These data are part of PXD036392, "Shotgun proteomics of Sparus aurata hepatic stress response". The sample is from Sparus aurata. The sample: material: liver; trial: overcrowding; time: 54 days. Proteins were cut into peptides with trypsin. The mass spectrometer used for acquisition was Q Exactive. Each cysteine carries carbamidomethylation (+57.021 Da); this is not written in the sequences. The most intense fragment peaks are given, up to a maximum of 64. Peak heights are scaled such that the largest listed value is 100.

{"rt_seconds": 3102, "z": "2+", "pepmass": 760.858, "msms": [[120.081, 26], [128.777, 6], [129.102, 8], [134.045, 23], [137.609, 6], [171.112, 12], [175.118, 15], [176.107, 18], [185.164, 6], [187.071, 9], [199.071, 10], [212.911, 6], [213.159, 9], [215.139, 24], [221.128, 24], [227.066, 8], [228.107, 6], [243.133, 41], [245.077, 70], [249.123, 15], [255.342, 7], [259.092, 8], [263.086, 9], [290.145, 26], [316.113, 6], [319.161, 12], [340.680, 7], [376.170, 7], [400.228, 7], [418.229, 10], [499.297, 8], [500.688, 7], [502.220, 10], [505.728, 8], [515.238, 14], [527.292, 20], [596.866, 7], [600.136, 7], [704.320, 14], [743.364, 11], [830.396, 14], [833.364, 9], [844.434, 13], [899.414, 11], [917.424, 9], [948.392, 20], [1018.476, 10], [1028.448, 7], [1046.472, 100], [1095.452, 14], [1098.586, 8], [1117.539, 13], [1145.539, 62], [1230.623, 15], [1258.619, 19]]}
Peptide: DGRVVSESSEVIED
Match confidence: 99%
Modifications: none; Theoretical neutral mass: 1519.7002 Da; Matched intensity: 55%; Order taken from the database: D1-V5, S6-E7
Ions assigned: b10 = 1046.472; y2-H2O = 245.077; b11 = 1145.539; int(IE) = 243.133; int(IE-CO) = 215.139; y1 = 134.045; b5 = 527.292; b12 = 1258.619; a12 = 1230.623; b8 = 830.396; a11 = 1117.539; b7 = 743.364; b9-H2O = 899.414; a10 = 1018.476; b9 = 917.424; y2 = 263.086; int(VI) = 213.159; a5 = 499.297; y3 = 376.170; int(VI-CO) = 185.164